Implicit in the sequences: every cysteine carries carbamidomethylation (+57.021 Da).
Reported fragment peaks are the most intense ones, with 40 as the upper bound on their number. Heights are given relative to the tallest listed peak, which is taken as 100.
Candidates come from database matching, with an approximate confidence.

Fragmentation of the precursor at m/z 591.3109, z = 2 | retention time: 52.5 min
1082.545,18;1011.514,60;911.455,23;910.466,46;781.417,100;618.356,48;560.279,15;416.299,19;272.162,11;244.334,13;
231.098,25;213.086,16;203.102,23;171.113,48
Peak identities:
416.299 y(3)
618.356 y(5)
781.417 y(6)
910.466 y(7)
1011.514 y(8)
1082.545 y(9)
171.113 b(2)
272.162 b(3)
203.102 int TE-CO
213.086 int TE-H2O
231.098 int TE
Proposed peptide: VATEYSDRLK 0.99
Molecular formula: C51H84N14O18
Intensity explained: 89%
Cleavages seen: 6 of 9
Precursor neutral mass: 1180.607 Da

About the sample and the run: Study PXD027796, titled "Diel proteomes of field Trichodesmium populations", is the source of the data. Conditions of this sample: organism: Trichodesmium; material: colonies of mixed morphology; setting: open ocean surface, subtropical Atlantic; extract: SDS protein extract, tryptic digest. Proteins were digested with trypsin. The experiment used Q Exactive HF as its mass spectrometer.